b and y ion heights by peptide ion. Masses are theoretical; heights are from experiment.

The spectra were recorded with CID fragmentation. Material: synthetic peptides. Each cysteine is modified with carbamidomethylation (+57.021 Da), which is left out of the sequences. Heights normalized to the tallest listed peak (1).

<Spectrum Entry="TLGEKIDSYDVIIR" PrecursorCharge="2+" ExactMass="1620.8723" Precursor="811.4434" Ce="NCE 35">
<x>272.16 288.20 401.20 500.36 529.30 547.30 561.77 611.35 615.38 642.38 667.85 675.87 704.38 757.41 760.92 778.45 844.44 865.48 980.50 1007.50 1093.59 1122.53 1221.60 1334.68 1350.73 1407.75 1447.77</x>
<intensity>0.02 0.03 0.15 0.32 0.08 0.01 0.01 0.17 0.10 0.23 0.02 0.06 0.59 0.19 0.07 0.12 0.03 0.42 1.00 0.06 0.82 0.22 0.26 0.04 0.02 0.11 0.06</intensity>
<label>"b3+" "y2+" "b4+" "y4+" "b5+" "y9++" "b10++" "y10++" "y5+" "b6+" "b12++" "y11++" "y12++" "b7+" "y13++" "y6+" "b8+" "y7+" "y8+" "b9+" "y9+" "b10+" "b11+" "b12+" "y11+" "y12+" "b13+"</label>
</Spectrum>

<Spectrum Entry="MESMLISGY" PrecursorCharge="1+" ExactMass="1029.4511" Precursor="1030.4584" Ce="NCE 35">
<x>326.13 348.12 439.22 479.16 552.30 592.25 683.34 705.33 770.38 792.36 849.38 899.42</x>
<intensity>0.02 0.08 0.06 0.04 0.11 0.42 0.07 1.00 0.11 0.44 0.55 0.07</intensity>
<label>"y3+" "b3+" "y4+" "b4+" "y5+" "b5+" "y6+" "b6+" "y7+" "b7+" "b8+" "y8+"</label>
</Spectrum>

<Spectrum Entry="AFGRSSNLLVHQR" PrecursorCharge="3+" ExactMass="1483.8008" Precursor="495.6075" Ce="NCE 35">
<x>175.12 216.62 219.11 220.62 260.14 270.16 303.18 326.70 360.67 383.24 417.22 432.24 440.24 473.76 483.78 519.27 523.29 527.29 539.30 591.82 605.34 606.30 633.85 652.39 655.85 707.39 720.34 765.47 833.43 946.51 1045.58</x>
<intensity>0.07 0.01 0.02 0.13 0.01 0.14 0.17 0.07 0.03 0.06 0.20 0.04 0.70 0.19 0.20 0.03 0.04 0.02 1.00 0.12 0.02 0.02 0.30 0.30 0.05 0.06 0.15 0.02 0.37 0.17 0.07</intensity>
<label>"y1+" "b4++" "b2+" "y3++" "b5++" "y4++" "y2+" "y5++" "b7++" "y6++" "b8++" "b4+" "y3+" "b9++" "y8++" "b5+" "b10++" "y9++" "y4+" "b11++" "y10++" "b6+" "y11++" "y5+" "b12++" "y12++" "b7+" "y6+" "b8+" "b9+" "b10+"</label>
</Spectrum>

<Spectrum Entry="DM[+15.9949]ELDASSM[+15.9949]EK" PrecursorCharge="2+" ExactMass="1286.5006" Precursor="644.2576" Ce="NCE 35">
<x>263.07 276.16 334.65 392.11 423.19 505.20 510.22 513.23 586.74 597.25 620.22 668.29 691.26 778.29 783.32 865.32 896.40 1012.36 1025.45 1141.40</x>
<intensity>0.20 0.03 0.01 0.31 0.10 0.40 0.28 0.03 0.07 0.44 0.29 0.41 0.23 0.15 1.00 0.03 0.39 0.04 0.54 0.06</intensity>
<label>"b2+" "y2+" "y6++" "b3+" "y3+" "b4+" "y4+" "y9++" "y10++" "y5+" "b5+" "y6+" "b6+" "b7+" "y7+" "b8+" "y8+" "b9+" "y9+" "b10+"</label>
</Spectrum>

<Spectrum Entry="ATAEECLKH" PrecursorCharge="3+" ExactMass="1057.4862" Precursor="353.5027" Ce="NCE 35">
<x>156.08 173.09 343.67 408.19 443.71 494.23</x>
<intensity>0.02 0.10 0.04 0.04 1.00 0.14</intensity>
<label>"y1+" "b2+" "y5++" "y6++" "y7++" "y8++"</label>
</Spectrum>

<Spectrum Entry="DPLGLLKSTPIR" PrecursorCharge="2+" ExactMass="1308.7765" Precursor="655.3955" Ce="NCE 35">
<x>383.19 385.26 486.30 492.81 496.28 549.36 573.34 597.88 609.36 701.43 737.46 814.51 927.60 984.62</x>
<intensity>0.02 0.02 0.02 0.03 0.04 0.05 0.10 1.00 0.06 0.07 0.01 0.06 0.01 0.04</intensity>
<label>"b4+" "y3+" "y4+" "y9++" "b5+" "y10++" "y5+" "y11++" "b6+" "y6+" "b7+" "y7+" "y8+" "y9+"</label>
</Spectrum>

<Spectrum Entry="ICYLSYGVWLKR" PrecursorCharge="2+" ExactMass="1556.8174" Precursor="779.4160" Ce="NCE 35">
<x>274.12 303.21 416.30 437.19 461.27 504.78 550.27 561.33 602.38 637.30 642.86 701.45 722.87 758.47 800.36 857.39 921.53 956.45 1008.56 1121.65 1142.53 1255.62 1284.71 1383.71 1444.74</x>
<intensity>0.14 0.03 0.09 0.30 0.02 0.02 0.04 0.04 0.35 0.02 0.37 0.10 0.62 0.62 0.02 0.02 0.52 0.04 1.00 0.44 0.03 0.04 0.53 0.02 0.02</intensity>
<label>"b2+" "y2+" "y3+" "b3+" "y7++" "y8++" "b4+" "y9++" "y4+" "b5+" "y10++" "y5+" "y11++" "y6+" "b6+" "b7+" "y7+" "b8+" "y8+" "y9+" "b9+" "b10+" "y10+" "b11+" "y11+"</label>
</Spectrum>

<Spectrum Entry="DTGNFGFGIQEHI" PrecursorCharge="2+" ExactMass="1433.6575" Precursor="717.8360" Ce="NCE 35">
<x>217.08 269.16 274.10 388.15 398.20 524.27 526.26 535.21 581.29 592.24 609.80 639.35 652.29 660.32 696.37 739.30 796.33 843.44 900.46 909.41 1037.47 1047.53 1161.57 1166.51 1218.59 1303.57</x>
<intensity>0.02 0.05 0.01 0.10 0.06 0.06 0.39 0.36 0.07 0.11 0.17 0.15 0.38 0.23 1.00 0.14 0.05 0.30 0.94 0.19 0.04 0.32 0.03 0.02 0.04 0.02</intensity>
<label>"b2+" "y2+" "b3+" "b4+" "y3+" "y9++" "y4+" "b5+" "y10++" "b6+" "y11++" "y5+" "b12++" "y12++" "y6+" "b7+" "b8+" "y7+" "y8+" "b9+" "b10+" "y9+" "y10+" "b11+" "y11+" "b12+"</label>
</Spectrum>

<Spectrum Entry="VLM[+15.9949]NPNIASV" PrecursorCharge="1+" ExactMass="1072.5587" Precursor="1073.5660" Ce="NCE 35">
<x>474.24 571.29 600.34 685.33 714.38 798.42 861.41 869.45 956.49 974.50</x>
<intensity>0.04 0.02 0.36 0.10 0.15 0.84 0.13 1.00 0.47 0.04</intensity>
<label>"b4+" "b5+" "y6+" "b6+" "y7+" "b7+" "y8+" "b8+" "b9+" "y9+"</label>
</Spectrum>

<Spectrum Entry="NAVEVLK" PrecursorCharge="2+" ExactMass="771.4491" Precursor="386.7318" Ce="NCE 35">
<x>147.11 186.09 244.66 260.20 285.16 294.19 329.71 359.27 414.20 488.31 513.27 587.38 626.35 658.41</x>
<intensity>0.11 0.26 0.02 0.08 0.15 0.03 0.08 0.19 0.04 0.59 0.64 1.00 0.11 0.21</intensity>
<label>"y1+" "b2+" "y4++" "y2+" "b3+" "y5++" "y6++" "y3+" "b4+" "y4+" "b5+" "y5+" "b6+" "y6+"</label>
</Spectrum>

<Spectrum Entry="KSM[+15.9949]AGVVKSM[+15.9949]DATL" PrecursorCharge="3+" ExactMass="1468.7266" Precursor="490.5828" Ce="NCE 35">
<x>233.15 345.19 409.23 440.73 526.27 583.78 590.30 619.30 653.28 669.82 689.37 781.38</x>
<intensity>0.06 0.01 0.01 0.07 0.03 0.04 0.03 0.17 0.02 1.00 0.04 0.02</intensity>
<label>"y2+" "b7++" "b8++" "y8++" "b10++" "b11++" "b6+" "b12++" "y6+" "b13++" "b7+" "y7+"</label>
</Spectrum>

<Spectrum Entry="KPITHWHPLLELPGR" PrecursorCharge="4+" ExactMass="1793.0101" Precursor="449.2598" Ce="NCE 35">
<x>165.10 175.12 221.64 232.14 289.18 329.19 342.71 370.88 399.25 406.56 408.57 440.29 442.28 489.28 499.27 523.63 540.64 555.81 555.98 571.32 609.34 612.36 676.88 677.87 684.40 728.40 733.42</x>
<intensity>0.17 0.03 0.04 0.06 0.01 0.89 0.06 0.11 0.05 0.03 0.14 0.21 0.23 0.27 0.01 0.20 0.01 0.16 0.12 0.11 0.02 0.09 1.00 0.22 0.10 0.01 0.18</intensity>
<label>"y3++" "y1+" "y4++" "y2+" "b5++" "y3+" "y6++" "b9+++" "y7++" "y10+++" "b10+++" "b4+" "y4+" "b12+++" "b8++" "y13+++" "b14+++" "b9++" "y14+++" "y5+" "y10++" "b10++" "b11++" "y11++" "y6+" "y12++" "b12++"</label>
</Spectrum>

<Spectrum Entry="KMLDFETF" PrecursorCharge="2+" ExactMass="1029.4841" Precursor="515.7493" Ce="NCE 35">
<x>166.09 260.14 267.13 373.23 396.18 433.21 488.25 543.24 635.32 658.27 764.36 771.36 865.41</x>
<intensity>0.36 0.04 0.44 0.20 0.20 0.18 0.80 0.13 0.36 0.13 0.64 0.07 1.00</intensity>
<label>"y1+" "b2+" "y2+" "b3+" "y3+" "b7++" "b4+" "y4+" "b5+" "y5+" "b6+" "y6+" "b7+"</label>
</Spectrum>